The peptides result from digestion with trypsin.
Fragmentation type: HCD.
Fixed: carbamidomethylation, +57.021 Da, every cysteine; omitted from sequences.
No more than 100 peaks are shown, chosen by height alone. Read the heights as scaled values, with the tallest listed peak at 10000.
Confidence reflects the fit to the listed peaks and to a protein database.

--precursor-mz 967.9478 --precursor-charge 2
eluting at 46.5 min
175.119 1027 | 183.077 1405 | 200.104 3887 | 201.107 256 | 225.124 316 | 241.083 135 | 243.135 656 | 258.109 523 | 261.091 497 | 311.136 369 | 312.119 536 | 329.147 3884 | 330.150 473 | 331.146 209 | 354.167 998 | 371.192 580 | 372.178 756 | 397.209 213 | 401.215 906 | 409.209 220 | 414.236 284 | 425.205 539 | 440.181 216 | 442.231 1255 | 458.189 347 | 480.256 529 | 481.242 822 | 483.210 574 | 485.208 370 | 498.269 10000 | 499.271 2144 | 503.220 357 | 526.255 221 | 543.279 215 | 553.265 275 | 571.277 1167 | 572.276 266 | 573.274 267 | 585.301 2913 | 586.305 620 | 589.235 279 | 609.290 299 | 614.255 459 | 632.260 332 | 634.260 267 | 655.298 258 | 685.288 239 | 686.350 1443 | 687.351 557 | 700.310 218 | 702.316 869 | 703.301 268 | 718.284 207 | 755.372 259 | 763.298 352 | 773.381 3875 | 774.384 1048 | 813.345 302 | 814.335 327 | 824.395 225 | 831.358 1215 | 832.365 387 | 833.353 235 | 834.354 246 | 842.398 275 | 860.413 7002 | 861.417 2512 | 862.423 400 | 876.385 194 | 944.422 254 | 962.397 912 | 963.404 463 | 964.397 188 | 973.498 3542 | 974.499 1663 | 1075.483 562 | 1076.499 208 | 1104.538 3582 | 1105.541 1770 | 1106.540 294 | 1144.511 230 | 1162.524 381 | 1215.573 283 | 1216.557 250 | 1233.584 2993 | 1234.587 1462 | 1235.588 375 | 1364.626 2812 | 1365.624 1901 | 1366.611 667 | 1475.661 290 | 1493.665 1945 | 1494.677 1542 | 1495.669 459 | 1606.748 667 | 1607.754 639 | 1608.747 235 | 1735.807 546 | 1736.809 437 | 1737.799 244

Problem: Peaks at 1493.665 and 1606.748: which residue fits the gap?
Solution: Observed 113.083, residue mass 113.084, matched to leucine or isoleucine (L/I).

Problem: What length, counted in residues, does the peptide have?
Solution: The peptide is 17 residues long.

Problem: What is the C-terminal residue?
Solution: R = arginine.

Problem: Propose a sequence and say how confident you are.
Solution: AQELEMEMLSSTSPPER
Estimated confidence: 99%

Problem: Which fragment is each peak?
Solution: 175.119 = y1; 183.077 = b2-NH3; 200.104 = b2; 201.107 = b2 13C; 225.124 = EL-H2O internal; 243.135 = EL internal; 258.109 = QE internal; 261.091 = EM internal; 311.136 = b3-H2O; 312.119 = b3-NH3; 329.147 = b3; 330.150 = b3 13C; 354.167 = ELE-H2O internal; 371.192 = QEL internal; 372.178 = ELE internal; 401.215 = y3; 414.236 = a4; 425.205 = b4-NH3; 442.231 = b4; 480.256 = y4-H2O; 481.242 = y4-NH3; 498.269 = y4; 499.271 = y4 13C; 503.220 = ELEM internal; 543.279 = a5; 553.265 = b5-H2O; 571.277 = b5; 572.276 = b5 13C; 585.301 = y5; 586.305 = y5 13C; 685.288 = b6-NH3; 686.350 = y6; 687.351 = y6 13C; 702.316 = b6; 755.372 = y7-H2O; 773.381 = y7; 774.384 = y7 13C; 813.345 = b7-H2O; 814.335 = b7-NH3; 831.358 = b7; 832.365 = b7 13C; 842.398 = y8-H2O; 860.413 = y8; 861.417 = y8 13C; 862.423 = y8 13C2; 962.397 = b8; 963.404 = b8 13C; 973.498 = y9; 974.499 = y9 13C; 1075.483 = b9; 1104.538 = y10; 1105.541 = y10 13C; 1106.540 = y10 13C2; 1144.511 = b10-H2O; 1162.524 = b10; 1215.573 = y11-H2O; 1216.557 = y11-NH3; 1233.584 = y11; 1234.587 = y11 13C; 1235.588 = y11 13C2; 1364.626 = y12; 1365.624 = y12 13C; 1475.661 = y13-H2O; 1493.665 = y13; 1494.677 = y13 13C; 1495.669 = y13 13C2; 1606.748 = y14; 1607.754 = y14 13C; 1608.747 = y14 13C2; 1735.807 = y15; 1736.809 = y15 13C; 1737.799 = y15 13C2